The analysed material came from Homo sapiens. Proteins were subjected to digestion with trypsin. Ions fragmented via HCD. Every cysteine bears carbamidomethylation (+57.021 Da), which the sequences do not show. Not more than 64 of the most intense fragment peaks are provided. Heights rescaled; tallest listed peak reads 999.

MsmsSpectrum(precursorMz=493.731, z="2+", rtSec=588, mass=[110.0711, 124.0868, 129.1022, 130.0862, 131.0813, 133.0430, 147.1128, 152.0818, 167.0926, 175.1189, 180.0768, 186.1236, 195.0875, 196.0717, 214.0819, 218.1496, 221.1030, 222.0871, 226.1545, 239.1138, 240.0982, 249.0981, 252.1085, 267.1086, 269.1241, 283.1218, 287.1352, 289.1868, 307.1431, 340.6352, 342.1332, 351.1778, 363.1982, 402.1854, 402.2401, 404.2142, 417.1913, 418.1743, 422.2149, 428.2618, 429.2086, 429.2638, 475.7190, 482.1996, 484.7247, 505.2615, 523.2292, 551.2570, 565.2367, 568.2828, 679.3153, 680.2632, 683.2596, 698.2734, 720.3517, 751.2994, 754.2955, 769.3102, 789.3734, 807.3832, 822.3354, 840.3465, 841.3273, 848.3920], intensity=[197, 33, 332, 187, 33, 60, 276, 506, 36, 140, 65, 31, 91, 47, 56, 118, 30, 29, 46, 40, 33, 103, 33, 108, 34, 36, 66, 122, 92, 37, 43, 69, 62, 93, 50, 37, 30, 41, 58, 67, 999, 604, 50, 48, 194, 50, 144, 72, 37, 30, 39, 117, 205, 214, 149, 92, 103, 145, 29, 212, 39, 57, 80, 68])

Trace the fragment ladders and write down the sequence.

Precursor record: m/z 493.731 | charge 2+ | neutral mass 985.447 Da.

y ions: C-terminus first, starting mass water plus a proton (19.018):
y1 147.1128: +128.0950 = K
y2 218.1496: +71.0368 = A
y3 289.1868: +71.0372 = A
y4 404.2142: +115.0274 = D
y5 505.2615: +101.0473 = T
y7 720.3517: +215.0902 = a mass that would fit N + T, or Q + S
y8 807.3832: +87.0315 = S
Beyond the last y ion, up to the whole peptide (MH+): 179.07 = H with the terminal +42.01

From the N-terminus, the b series, with one proton (1.007) as its origin:
b1 180.0768: +179.0695 = H with the terminal +42.01
b2 267.1086: +87.0318 = S
b4 482.1996: +215.0910 = a mass that would fit N + T, or Q + S
b6 698.2734: +216.0738 = a mass that would fit D + T, or E + S
b7 769.3102: +71.0368 = A
b8 840.3465: +71.0363 = A
How far from the last b ion to MH+ minus water? 128.10 = K

So far the sequence reads [+42.0106]-HS[215.0910]TDAAK, with masses in place of the unread parts.

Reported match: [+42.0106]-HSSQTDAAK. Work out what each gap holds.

SQ accounts for the 215.0910 gap (calc. 215.091).
Whole peptide: calculated 985.446 Da, measured 985.447.

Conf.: near certain
Peaks accounted for: 110.0711 (imm. H); 129.1022 (y1-18); 130.0862 (y1-17); 147.1128 (y1); 152.0818 (a1); 180.0768 (b1); 218.1496 (y2); 239.1138 (a2); 249.0981 (b2-18); 267.1086 (b2); 283.1218 (b5-18^2); 289.1868 (y3); 340.6352 (b6-18^2); 404.2142 (y4); 482.1996 (b4); 484.7247 (prec-18^2); 505.2615 (y5); 565.2367 (b5-18); 680.2632 (b6-18); 698.2734 (b6); 720.3517 (y7); 751.2994 (b7-18); 769.3102 (b7); 789.3734 (y8-18); 807.3832 (y8); 822.3354 (b8-18); 840.3465 (b8)